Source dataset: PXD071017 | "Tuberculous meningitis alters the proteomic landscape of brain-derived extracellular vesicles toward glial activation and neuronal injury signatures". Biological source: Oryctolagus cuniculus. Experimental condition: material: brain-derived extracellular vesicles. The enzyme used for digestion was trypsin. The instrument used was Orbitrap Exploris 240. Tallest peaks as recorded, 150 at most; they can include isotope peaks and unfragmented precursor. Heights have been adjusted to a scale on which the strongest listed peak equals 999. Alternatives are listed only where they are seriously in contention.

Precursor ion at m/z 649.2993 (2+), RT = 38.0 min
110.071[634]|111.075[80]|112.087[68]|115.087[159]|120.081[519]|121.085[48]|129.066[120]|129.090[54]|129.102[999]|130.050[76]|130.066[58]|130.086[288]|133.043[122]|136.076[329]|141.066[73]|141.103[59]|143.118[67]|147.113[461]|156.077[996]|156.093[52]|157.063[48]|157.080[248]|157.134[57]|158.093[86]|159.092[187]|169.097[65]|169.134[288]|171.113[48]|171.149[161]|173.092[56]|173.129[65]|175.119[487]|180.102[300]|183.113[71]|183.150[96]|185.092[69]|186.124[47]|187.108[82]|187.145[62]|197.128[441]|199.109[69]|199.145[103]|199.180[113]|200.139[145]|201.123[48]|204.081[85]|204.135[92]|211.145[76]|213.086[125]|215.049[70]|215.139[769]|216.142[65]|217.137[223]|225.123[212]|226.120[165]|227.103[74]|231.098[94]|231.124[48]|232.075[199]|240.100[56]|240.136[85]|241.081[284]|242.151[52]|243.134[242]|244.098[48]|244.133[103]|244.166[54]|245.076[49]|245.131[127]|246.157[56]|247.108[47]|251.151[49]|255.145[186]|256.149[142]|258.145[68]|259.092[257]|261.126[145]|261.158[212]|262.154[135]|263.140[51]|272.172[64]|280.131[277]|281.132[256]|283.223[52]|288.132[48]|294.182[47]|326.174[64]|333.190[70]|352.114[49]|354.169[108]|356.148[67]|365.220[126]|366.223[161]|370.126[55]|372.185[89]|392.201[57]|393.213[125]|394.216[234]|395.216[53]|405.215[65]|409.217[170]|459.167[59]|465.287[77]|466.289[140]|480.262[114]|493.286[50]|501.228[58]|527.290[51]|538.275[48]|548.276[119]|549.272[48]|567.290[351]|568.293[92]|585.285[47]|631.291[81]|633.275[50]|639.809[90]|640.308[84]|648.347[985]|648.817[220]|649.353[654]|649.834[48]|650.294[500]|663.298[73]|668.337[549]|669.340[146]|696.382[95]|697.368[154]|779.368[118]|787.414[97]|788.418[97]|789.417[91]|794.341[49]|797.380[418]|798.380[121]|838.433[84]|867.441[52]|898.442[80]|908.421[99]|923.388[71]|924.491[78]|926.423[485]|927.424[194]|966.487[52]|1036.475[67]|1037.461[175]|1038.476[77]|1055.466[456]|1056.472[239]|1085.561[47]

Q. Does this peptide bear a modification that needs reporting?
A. No modification to report.

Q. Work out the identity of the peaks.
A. 215.139 a2; 668.337 y6; 120.081 imm F; 175.119 y1; 926.423 y8; 1055.466 y9; 797.380 y7; 567.290 y5; 243.134 b2; 1056.472 y9 isotope; 225.123 b2-H2O; 927.424 y8 isotope; 1037.461 y9-H2O; 409.217 y3; 669.340 y6 isotope; 262.154 y2; 798.380 y7 isotope; 779.368 y7-H2O; 480.262 y4; 354.169 b3-H2O; 908.421 y8-H2O; 568.293 y5 isotope; 158.093 y1-NH3; 112.087 imm R-NH3; 216.142 a2 isotope; 121.085 imm F isotope

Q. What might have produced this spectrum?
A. ELEEETSAFSR (confidence 0.99)

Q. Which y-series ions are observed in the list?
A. y1, y2, y3, y4, y5, y6, y7, y8 and y9.

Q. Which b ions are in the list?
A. b2.

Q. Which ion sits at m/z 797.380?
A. The signal at m/z 797.380 is annotated y7: the last 7 residues (ETSAFSR), charge 1+.

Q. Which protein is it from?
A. Septin (SEPT8, B7NZL4), residues 391 to 401 (shared; other genes: 1).